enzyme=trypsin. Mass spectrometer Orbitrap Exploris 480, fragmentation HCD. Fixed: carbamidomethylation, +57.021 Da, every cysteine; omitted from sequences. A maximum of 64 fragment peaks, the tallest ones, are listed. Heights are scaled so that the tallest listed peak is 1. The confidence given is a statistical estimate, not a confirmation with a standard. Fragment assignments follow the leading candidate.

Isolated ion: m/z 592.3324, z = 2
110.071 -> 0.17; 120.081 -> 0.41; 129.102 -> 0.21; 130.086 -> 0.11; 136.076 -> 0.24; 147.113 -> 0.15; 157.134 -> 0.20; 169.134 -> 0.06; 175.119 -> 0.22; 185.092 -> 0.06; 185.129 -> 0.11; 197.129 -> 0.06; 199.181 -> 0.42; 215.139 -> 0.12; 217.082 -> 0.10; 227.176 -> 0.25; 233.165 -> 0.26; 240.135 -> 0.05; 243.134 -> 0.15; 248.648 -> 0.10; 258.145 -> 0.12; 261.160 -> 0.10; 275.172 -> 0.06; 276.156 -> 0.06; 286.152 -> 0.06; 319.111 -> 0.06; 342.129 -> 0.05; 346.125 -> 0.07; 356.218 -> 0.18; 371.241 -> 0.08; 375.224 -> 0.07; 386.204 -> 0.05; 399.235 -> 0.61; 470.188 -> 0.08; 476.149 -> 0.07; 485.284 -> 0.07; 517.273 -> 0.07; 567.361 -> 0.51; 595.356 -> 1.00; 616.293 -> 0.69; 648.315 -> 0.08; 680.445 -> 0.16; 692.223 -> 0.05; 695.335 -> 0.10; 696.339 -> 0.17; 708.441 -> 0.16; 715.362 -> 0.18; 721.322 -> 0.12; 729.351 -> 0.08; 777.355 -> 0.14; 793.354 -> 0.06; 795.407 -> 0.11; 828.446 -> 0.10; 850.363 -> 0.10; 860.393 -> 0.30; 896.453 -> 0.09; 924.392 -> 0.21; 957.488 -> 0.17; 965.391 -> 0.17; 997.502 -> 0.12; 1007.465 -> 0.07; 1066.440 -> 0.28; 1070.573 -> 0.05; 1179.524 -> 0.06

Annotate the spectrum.
y1-H2O+ 129.10, y1-NH3+ 130.09, y1+ 147.11, a2+ 199.18, b2+ 227.18, y2-NH3+ 258.15, y2+ 275.17, internal PDE 342.13, b3+ 356.22, y3-H2O+ 386.20, internal PDEQ 470.19, y5+ 616.29, y6+ 715.36, y7+ 828.45, y8+ 957.49, y9+ 1070.57

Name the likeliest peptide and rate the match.
ILEIVPDEQK
Match confidence: 99%
Lower-ranked matches: none

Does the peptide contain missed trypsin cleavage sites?
Count: 0.

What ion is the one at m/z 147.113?
The signal at m/z 147.113 corresponds to y1+, namely the last residue (K), charge 1+.

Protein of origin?
Molybdenum cofactor biosynthesis protein (GQ588_12055, A0A857DLJ8), residues 39 to 48.